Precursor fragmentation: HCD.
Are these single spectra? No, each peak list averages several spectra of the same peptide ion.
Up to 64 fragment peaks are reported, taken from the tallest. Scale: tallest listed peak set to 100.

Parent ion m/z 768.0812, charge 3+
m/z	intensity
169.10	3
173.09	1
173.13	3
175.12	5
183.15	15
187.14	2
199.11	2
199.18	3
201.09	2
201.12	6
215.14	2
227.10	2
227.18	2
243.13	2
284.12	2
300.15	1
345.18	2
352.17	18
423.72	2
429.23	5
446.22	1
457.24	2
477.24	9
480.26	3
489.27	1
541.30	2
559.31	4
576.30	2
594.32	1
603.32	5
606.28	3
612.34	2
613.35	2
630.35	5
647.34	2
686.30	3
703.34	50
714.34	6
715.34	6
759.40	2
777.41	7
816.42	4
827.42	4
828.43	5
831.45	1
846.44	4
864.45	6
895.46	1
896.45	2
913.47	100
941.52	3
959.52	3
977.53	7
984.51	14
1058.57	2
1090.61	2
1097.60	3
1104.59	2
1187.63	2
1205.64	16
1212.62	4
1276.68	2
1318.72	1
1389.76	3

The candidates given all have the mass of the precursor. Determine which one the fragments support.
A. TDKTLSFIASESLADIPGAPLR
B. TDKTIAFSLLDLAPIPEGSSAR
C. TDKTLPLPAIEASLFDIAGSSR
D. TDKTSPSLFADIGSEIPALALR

Choice B (TDKTIAFSLLDLAPIPEGSSAR).

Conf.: near certain, 99%
Marked peaks: 913.47 is y9, 703.34 is y7, 352.17 is y7++, 1205.64 is b11, 984.51 is y10, 477.24 is y5, 977.53 is b9, 777.41 is b7, 201.12 is int(SL), 864.45 is b8, 630.35 is b6, 429.23 is int(SLLD), 603.32 is b11++, 175.12 is y1, 846.44 is b8-H2O, 1212.62 is y12, 559.31 is b5, 816.42 is y8, 606.28 is y6, 1097.60 is y11, 173.13 is int(SL-CO), 1389.76 is b13, 199.18 is int(LL-CO), 959.52 is b9-H2O, 686.30 is y7-NH3, 169.10 is int(AP), 480.26 is b9-H2O++, 457.24 is y9++, 541.30 is b5-H2O, 759.40 is b7-H2O, 896.45 is y9-NH3, 1187.63 is b11-H2O, 227.18 is int(LL), 284.12 is int(PEG), 423.72 is b8-H2O++, 227.10 is int(PE), 187.14 is int(TI-CO), 1090.61 is b10, 199.11 is int(PE-CO), 612.34 is b6-H2O, 215.14 is int(TI), 345.18 is b3, 1318.72 is b12, 895.46 is y9-H2O, 446.22 is b4, 489.27 is b9++, 594.32 is b11-H2O++, 173.09 is b3++, 300.15 is int(DLA)